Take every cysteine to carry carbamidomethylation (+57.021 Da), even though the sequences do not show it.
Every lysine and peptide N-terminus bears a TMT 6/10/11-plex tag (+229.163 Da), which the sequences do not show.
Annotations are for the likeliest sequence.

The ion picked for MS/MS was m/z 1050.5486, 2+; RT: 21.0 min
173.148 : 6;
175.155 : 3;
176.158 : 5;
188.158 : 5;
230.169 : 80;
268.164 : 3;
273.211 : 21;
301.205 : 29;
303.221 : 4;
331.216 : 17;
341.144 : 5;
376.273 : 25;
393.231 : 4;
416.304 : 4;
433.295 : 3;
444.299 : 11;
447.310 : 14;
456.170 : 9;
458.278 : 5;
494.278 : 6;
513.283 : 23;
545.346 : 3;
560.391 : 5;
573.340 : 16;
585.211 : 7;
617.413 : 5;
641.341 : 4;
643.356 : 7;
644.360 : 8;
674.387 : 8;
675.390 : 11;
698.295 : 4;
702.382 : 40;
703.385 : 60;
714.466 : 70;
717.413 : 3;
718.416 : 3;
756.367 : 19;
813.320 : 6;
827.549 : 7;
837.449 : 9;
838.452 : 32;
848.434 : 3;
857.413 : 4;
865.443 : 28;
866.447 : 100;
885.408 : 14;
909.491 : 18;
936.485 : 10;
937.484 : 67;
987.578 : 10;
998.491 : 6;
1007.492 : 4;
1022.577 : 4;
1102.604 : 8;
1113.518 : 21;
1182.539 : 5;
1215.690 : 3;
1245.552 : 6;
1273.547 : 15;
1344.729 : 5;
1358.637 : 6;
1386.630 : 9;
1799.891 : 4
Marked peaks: y1 +K (376.273), y2 +A (447.310), y3 +L (560.391), y4 +G (617.413), y5 +P (714.466), y6 +L (827.549), y7 +C (987.578), y8 +D (1102.604), y9 +I (1215.690), y10 +E (1344.729), y14 (1799.891), b1 +A (301.205), b3 +PD (513.283), b4 +Q (641.341), b5 +D (756.367), b6 +E (885.408), b7 +I (998.491), b8 +D (1113.518), b9 +C (1273.547), b10 +L (1386.630), a1 (273.211), a6 (857.413), a9 (1245.552), a10 (1358.637), int. LPG (268.164), int. PDQ (341.144), int. PDQD (456.170), int. PDQDE (585.211), int. PDQDEI (698.295), intact tag (230.169)
Call: APDQDEIDCLPGLAK
Estimated probability: 99%
PTMs: only the fixed ones
Chemical formula: C85[13C]8H152N20[15N]2O30S
Monoisotopic mass: 2099.0975 Da
Precursor mass error: -7.0 ppm
Matched intensity: 46%
Backbone bonds with an ion: 13 of 14
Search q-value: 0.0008
Observed mass: 2099.083 Da
Termini: one end was not made by the enzyme
Residues whose order the peaks leave open: P2-D3

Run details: Digestion enzyme: trypsin. The fragmentation method was HCD.